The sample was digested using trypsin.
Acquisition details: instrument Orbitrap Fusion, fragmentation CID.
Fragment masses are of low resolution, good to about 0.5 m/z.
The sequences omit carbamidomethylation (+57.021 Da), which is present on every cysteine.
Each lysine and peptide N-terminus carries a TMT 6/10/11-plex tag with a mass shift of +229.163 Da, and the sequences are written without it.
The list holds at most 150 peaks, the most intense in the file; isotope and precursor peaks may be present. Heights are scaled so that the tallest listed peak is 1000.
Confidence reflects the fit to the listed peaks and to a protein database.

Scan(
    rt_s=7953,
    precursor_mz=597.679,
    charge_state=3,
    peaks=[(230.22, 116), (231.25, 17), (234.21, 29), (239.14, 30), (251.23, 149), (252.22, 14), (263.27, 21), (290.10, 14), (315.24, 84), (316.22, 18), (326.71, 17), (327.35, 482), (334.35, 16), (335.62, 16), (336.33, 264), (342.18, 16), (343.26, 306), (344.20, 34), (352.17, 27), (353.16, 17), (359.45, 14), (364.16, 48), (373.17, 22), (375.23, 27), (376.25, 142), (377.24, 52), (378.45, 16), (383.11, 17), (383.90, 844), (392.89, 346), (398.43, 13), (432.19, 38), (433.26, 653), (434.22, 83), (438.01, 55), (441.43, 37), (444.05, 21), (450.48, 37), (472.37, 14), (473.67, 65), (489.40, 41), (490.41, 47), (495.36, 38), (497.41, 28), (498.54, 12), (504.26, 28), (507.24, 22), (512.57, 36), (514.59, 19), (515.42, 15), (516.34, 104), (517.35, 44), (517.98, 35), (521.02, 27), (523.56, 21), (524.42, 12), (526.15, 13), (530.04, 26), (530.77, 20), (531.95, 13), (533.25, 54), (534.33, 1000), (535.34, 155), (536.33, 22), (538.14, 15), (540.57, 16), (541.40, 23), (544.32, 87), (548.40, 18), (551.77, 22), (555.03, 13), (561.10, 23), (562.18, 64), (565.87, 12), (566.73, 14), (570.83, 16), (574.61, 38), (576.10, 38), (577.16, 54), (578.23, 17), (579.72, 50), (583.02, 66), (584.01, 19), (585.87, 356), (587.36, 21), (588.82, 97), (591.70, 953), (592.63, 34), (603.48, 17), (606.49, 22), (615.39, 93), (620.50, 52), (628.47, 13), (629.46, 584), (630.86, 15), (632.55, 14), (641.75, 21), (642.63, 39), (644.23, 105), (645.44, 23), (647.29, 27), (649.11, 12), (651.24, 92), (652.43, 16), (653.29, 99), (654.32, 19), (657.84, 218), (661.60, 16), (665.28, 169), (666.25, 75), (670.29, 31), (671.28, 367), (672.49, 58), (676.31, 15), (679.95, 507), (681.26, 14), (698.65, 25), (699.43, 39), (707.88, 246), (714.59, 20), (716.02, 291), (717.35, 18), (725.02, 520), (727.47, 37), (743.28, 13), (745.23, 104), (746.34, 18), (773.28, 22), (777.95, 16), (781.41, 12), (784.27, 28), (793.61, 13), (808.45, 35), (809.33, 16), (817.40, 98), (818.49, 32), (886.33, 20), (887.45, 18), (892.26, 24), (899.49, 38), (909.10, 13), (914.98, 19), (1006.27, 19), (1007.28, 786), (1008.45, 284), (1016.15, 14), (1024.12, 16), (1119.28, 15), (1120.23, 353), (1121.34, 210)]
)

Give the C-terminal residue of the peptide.
Lysine (K).

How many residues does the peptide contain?
Number of residues: 12.

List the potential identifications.
IPGFTFDIHTGK
Estimated probability: 0.99

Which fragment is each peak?
a1 315.24 | y4^2 336.33 | b1 343.26 | y1 376.25 | y1 13C 377.24 | y5^2 392.89 | y2 433.26 | y2 13C 434.22 | b3 497.41 | b3 13C 498.54 | b7^2 504.26 | y3-H2O 516.34 | y3 534.33 | y3 13C 535.34 | parent-H2O^3 591.70 | b9^2 629.46 | b4 644.23 | y4-H2O 653.29 | y4-H2O 13C 654.32 | y4 671.28 | b10^2 679.95 | y11-H2O^2 716.02 | y11^2 725.02 | y6 899.49